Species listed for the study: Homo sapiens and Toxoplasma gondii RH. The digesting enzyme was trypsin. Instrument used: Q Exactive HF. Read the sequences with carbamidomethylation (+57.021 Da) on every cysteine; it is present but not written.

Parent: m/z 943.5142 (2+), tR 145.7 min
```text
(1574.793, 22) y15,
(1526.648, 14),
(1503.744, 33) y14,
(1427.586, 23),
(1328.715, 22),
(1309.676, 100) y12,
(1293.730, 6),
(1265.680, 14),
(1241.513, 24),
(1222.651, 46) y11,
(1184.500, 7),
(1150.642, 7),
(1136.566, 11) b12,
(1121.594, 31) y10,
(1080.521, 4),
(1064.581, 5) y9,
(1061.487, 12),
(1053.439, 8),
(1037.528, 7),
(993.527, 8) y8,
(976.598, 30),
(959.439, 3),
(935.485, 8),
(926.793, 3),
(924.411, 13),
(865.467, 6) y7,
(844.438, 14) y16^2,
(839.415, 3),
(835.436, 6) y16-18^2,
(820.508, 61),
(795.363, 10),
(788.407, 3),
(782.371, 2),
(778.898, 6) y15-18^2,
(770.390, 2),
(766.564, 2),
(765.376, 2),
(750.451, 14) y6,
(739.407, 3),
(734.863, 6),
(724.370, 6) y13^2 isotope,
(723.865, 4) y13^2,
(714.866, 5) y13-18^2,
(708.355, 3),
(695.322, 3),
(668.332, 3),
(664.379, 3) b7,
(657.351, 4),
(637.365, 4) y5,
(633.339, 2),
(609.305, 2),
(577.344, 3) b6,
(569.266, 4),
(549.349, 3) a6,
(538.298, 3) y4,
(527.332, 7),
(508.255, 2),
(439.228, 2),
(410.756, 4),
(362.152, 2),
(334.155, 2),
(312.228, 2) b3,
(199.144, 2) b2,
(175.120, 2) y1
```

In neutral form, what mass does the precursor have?
It comes to 1885.014 Da, via (m/z − 1.00728) × 2.

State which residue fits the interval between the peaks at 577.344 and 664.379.
The interval measures 87.035 and matches serine (S), residue mass 87.032.

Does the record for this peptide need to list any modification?
No, there is none to report.

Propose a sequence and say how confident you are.
* VVLAGHSTGAQDIVSYLR - 99%

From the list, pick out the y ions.
y1, y4, y5, y6, y7, y8, y9, y10, y11, y12, y13, y14, y15 and y16.

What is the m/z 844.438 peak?
m/z 844.438 corresponds to y16^2, i.e. the last 16 residues (LAGHSTGAQDIVSYLR), charge 2+.

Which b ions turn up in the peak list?
b2, b3, b6, b7 and b12.